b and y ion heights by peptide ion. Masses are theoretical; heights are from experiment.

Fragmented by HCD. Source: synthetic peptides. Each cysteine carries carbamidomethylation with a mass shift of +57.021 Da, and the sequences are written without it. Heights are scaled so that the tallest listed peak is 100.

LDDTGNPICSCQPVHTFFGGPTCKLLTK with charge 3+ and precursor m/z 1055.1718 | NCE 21
147.113 : 5 y1
229.118 : 5 b2
248.160 : 11 y2
344.145 : 5 b3
361.245 : 5 y3
445.193 : 14 b4
502.214 : 11 b5
616.257 : 81 b6
684.871 : 5 y12^2
735.395 : 8 y13^2
803.924 : 11 y14^2
826.394 : 19 b8
847.867 : 5 b15^2
898.391 : 5 b16^2
901.985 : 24 y16^2
960.555 : 3 y8
971.925 : 5 b17^2
986.425 : 14 b9
1045.459 : 5 b18^2
1046.029 : 19 y18^2
1074.598 : 5 y10
1089.545 : 38 y19^2
1169.561 : 54 y20^2
1221.666 : 8 y11
1226.103 : 5 y21^2
1274.629 : 100 y22^2
1331.651 : 5 y23^2
1360.161 : 11 y24^2

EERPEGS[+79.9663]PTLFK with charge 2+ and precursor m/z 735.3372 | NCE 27
147.113 : 43 y1
294.181 : 85 y2
407.265 : 19 y3
415.194 : 28 b3
605.366 : 100 y5
641.289 : 23 b5
670.816 : 33 y11^2
1055.481 : 17 y9
1176.493 : 19 b10
1323.562 : 14 b11

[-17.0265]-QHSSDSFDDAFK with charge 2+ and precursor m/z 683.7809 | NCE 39
147.113 : 32 y1
249.098 : 100 b2
294.181 : 30 y2
336.130 : 36 b3
365.218 : 17 y3
423.162 : 6 b4
480.245 : 12 y4
538.189 : 20 b5
595.272 : 8 y5
625.221 : 13 b6
742.341 : 3 y6
829.373 : 8 y7
887.317 : 5 b8
944.400 : 4 y8
1002.344 : 10 b9
1031.432 : 5 y9
1073.381 : 2 b10
1118.464 : 7 y10